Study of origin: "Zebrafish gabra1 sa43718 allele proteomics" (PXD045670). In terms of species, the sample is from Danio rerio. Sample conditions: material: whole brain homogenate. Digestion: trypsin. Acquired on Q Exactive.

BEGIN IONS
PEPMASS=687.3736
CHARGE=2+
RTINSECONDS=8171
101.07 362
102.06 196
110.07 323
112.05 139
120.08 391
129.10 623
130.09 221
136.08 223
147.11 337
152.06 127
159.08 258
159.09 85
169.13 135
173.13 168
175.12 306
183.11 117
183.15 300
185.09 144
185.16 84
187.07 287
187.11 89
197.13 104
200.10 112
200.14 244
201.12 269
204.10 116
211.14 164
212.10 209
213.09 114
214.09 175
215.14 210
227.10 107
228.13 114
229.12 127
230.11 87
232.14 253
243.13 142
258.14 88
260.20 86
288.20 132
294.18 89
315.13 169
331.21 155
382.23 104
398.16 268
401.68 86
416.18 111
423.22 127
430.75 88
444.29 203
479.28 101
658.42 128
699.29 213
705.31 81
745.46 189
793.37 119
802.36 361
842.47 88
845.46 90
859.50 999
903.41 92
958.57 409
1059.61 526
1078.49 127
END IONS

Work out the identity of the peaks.
175.12 (y1 +R), 232.14 (y2 +G), 331.21 (y3 +V), 444.29 (y4 +I), 658.42 (y6 +TI), 859.50 (y8 +NS), 958.57 (y9 +V), 1059.61 (y10 +T), 187.07 (b2 +DA), 315.13 (b3 +Q), 416.18 (b4 +T), 842.47 (y8-NH3), 398.16 (b4-H2O), 699.29 (b7-NH3), 159.08 (a2), 101.07 (immonium Q)

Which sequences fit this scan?
DAQTVNSTIIVGR
Conf.: very high

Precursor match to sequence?
Referenced to the computed m/z of 687.3728, the error is +1.2 ppm.

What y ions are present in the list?
y1, y2, y3, y4, y6, y8, y9 and y10.